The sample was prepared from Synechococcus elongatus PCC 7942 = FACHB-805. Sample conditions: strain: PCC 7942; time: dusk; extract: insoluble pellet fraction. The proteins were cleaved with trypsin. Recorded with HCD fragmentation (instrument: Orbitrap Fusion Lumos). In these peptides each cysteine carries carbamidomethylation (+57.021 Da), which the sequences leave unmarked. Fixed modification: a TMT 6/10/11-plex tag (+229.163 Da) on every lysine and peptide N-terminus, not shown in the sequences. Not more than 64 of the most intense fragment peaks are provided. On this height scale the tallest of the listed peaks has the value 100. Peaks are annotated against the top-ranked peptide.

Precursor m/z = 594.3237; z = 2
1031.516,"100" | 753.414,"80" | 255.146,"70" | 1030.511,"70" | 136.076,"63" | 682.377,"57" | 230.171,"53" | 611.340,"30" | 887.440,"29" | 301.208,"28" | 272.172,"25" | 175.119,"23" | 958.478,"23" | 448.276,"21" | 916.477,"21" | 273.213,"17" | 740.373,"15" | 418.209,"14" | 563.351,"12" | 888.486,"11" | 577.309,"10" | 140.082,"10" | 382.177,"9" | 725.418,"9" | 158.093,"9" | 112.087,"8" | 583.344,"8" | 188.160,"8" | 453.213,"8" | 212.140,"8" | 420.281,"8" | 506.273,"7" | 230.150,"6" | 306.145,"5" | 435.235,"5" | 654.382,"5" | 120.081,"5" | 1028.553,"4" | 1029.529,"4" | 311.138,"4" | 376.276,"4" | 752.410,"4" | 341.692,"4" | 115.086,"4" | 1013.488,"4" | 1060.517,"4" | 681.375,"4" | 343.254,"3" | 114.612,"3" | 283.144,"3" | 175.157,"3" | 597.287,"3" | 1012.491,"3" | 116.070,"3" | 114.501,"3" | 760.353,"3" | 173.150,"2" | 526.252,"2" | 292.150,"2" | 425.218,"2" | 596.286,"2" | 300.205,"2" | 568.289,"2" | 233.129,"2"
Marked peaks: y1 175.12, y2 272.17, y3 435.24, y4 506.27, y5 577.31, y6 740.37, y7 887.44, b1 301.21, b2 448.28, b3 611.34, b4 682.38, b5 753.41, b6 916.48, y1-NH3 158.09, y2-NH3 255.15, y3-NH3 418.21, a1 273.21, a2 420.28, a3 583.34, a4 654.38, a5 725.42, a6 888.49, int(FY-CO) 283.14, int(YAA) 306.15, int(FY) 311.14, int(FYA) 382.18, int(FYAA) 453.21, imm R-NH3 112.09, imm F 120.08, imm Y 136.08, cleaved tag 230.17
Proposed peptide: AFYAAYPR
Estimated probability: 99%
Next best: nothing close
Modifications: only the fixed ones; Elemental formula: C55[13C]4H83N12[15N]O13; Mass error: -0.8 ppm; Share of listed intensity explained: 68%; Bonds covered: 7 of 7; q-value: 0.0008; Protein: Protein Thf1 (thf1, Q31MY4); Residues the ladder does not order: none